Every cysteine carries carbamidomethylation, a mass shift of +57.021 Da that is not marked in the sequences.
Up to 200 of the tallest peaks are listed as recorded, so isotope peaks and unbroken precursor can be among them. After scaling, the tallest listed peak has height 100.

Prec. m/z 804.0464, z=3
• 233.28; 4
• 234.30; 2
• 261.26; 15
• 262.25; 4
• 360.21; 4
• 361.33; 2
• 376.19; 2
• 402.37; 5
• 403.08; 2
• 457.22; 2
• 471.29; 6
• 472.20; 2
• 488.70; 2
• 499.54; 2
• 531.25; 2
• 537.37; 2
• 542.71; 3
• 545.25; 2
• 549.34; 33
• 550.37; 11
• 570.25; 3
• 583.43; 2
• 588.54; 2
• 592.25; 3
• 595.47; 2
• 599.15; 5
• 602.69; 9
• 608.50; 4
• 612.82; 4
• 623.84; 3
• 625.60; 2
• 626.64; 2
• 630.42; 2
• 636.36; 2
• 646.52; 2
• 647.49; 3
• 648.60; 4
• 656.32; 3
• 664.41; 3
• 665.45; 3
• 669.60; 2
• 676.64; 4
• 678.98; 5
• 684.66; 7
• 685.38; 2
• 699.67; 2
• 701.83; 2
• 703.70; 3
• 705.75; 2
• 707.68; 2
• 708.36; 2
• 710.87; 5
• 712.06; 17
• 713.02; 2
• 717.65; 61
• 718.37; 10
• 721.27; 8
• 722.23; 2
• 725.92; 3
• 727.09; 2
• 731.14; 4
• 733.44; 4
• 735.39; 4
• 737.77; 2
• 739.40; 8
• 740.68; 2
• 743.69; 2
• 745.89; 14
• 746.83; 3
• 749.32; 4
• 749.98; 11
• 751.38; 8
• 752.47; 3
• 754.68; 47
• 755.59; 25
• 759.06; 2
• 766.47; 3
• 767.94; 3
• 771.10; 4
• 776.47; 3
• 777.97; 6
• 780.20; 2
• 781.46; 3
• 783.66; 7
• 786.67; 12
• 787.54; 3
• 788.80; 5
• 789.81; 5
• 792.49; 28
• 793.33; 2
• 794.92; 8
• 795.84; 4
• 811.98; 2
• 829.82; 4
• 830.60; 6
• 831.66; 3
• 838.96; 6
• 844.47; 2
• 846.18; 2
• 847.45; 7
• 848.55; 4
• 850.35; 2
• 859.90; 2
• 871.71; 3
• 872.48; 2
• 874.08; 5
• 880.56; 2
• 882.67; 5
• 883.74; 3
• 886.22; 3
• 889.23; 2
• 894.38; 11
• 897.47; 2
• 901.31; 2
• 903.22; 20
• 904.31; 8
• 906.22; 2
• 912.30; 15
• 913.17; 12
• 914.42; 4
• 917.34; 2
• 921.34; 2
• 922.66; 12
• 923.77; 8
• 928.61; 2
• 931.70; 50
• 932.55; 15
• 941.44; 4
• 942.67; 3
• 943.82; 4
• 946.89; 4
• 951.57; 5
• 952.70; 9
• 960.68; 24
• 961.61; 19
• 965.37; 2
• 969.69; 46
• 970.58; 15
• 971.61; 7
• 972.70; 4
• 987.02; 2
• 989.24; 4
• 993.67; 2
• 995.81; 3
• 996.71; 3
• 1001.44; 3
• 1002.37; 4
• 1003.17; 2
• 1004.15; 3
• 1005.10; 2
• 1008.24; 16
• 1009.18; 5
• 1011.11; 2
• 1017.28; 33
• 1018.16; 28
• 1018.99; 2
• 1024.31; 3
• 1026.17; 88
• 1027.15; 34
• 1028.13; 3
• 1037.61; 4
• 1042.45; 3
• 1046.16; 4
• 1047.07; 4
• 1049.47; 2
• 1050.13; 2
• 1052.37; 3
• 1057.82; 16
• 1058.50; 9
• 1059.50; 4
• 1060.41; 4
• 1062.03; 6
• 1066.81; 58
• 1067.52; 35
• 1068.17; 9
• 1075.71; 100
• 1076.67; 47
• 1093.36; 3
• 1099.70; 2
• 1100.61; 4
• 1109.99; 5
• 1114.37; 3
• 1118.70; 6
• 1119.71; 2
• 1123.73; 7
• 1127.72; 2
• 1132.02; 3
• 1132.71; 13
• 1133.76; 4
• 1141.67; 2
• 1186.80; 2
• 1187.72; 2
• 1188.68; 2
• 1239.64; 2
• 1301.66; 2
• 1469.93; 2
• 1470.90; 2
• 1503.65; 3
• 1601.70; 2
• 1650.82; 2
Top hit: FLVLDEADGLLSQGYSDFINR with a calcium ion in place of two protons (+37.947 Da); the site is not settled (prob. 0.90)
From protein: ATP-dependent RNA helicase DDX1 (Ddx1, Q641Y8)
Protein positions: 366-386
Measured neutral mass: 2409.117 Da
Explained peaks: y3 (402.37); y4 (549.34); y5 (664.41); y6 (751.38); y7 (914.42); y16^2+ (912.30); y17^2+ (969.69); y18^2+ (1026.17); y19^2+ (1075.71); b2 (261.26); b3 (360.21); b8 (941.44); b17^2+ (931.70); y16-H2O^2+ (903.22); y17-H2O^2+ (960.68); y18-H2O^2+ (1017.28); y19-H2O^2+ (1066.81); b17-H2O^2+ (922.66); a2 (233.28); y4 isotope (550.37); y6 isotope (752.47)

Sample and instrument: Derived from Rattus norvegicus. Conditions of this sample: strain: A10 (ATCC CRL-1476); material: aortic vascular smooth muscle cells; medium: high glucose DMEM with 10% fetal bovine serum; treatment: rabbit serum control pull-down; extract: immunoprecipitate eluate. The protease here was trypsin. For these measurements the instrument was LTQ Orbitrap Elite and fragmentation was done by CID. Expect fragment mass errors of up to 0.5 m/z.